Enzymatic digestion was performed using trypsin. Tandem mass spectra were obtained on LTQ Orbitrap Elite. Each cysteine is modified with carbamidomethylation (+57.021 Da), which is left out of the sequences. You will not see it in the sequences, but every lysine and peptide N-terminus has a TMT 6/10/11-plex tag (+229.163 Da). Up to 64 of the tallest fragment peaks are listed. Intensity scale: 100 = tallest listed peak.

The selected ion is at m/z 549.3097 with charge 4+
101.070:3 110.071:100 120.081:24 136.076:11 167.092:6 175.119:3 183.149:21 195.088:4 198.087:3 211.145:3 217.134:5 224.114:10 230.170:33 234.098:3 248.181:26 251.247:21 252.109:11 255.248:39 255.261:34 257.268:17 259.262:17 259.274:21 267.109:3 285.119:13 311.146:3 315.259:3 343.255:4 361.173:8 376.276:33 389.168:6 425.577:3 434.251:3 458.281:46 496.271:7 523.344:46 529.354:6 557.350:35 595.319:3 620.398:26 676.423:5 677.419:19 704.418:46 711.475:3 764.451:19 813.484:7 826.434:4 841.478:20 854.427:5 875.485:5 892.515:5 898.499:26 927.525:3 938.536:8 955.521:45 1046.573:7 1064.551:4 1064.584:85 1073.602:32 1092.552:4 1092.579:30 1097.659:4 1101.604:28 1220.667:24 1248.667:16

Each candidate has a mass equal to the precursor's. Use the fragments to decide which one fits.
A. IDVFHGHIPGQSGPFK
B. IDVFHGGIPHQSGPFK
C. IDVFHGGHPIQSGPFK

Option C. The b and y ions that match come to 13 for A, 13 for B and 15 for C.

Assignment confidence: very strong
Annotation: 101.070: immonium Q, 110.071: immonium H, 120.081: immonium F, 167.092: internal-HG-28, 183.149: internal-PI-28, 195.088: internal-HG, 211.145: internal-PI, 230.170: intact tag, 252.109: internal-HGG, 315.259: a1, 343.255: b1, 376.276: y1, 389.168: internal-HGGH, 458.281: b2, 523.344: y2, 529.354: a3, 557.350: b3, 595.319: b9^2, 620.398: y3, 676.423: a4, 677.419: y4, 704.418: b4, 764.451: y5, 813.484: a5, 841.478: b5, 875.485: y6-17, 892.515: y6, 898.499: b6, 927.525: a7, 955.521: b7, 1064.584: a8, 1092.579: b8